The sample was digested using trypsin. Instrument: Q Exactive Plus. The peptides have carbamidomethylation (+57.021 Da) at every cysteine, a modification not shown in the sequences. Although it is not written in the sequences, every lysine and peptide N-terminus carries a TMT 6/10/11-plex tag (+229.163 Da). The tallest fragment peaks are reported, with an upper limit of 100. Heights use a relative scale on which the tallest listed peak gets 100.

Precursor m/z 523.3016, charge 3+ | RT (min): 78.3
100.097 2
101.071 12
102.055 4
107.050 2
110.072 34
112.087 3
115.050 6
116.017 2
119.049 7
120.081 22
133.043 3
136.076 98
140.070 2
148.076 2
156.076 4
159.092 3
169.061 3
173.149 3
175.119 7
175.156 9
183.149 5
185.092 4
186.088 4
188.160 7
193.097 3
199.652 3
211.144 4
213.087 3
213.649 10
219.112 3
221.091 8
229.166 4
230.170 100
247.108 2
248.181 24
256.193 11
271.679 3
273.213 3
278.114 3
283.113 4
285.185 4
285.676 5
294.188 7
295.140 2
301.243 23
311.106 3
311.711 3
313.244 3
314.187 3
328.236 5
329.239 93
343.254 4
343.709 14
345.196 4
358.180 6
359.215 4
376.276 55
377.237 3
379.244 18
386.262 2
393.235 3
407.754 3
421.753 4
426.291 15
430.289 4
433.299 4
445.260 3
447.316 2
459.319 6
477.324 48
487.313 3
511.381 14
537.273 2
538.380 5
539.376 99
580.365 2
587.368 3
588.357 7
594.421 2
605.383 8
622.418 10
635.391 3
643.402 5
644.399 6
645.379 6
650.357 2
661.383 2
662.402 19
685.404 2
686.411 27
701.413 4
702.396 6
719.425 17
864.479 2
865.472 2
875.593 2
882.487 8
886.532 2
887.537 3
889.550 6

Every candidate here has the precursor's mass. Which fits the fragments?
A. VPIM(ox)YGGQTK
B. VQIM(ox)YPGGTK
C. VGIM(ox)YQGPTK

Result: A, VPIM(ox)YGGQTK.

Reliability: 99%
Assigned peaks: 230.170 intact tag | 539.376 b3 | 136.076 immonium Y | 329.239 b1 | 376.276 y1 | 477.324 y2 | 686.411 b4 | 301.243 a1 | 662.402 y4 | 719.425 y5 | 426.291 b2 | 511.381 a3 | 101.071 immonium Q | 882.487 y6 | 221.091 internal-YG | 605.383 y3 | 294.188 y3-H2O²⁺ | 588.357 y3-NH3 | 358.180 internal-PIM(ox) | 644.399 y4-H2O | 115.050 internal-GG | 702.396 y5-NH3 | 645.379 y4-NH3 | 183.149 internal-PI-CO | 701.413 y5-H2O | 186.088 internal-GQ | 211.144 internal-PI | 283.113 internal-M(ox)Y-CO | 193.097 internal-YG-CO | 587.368 y3-H2O | 278.114 internal-YGG | 311.106 internal-M(ox)Y | 864.479 y6-H2O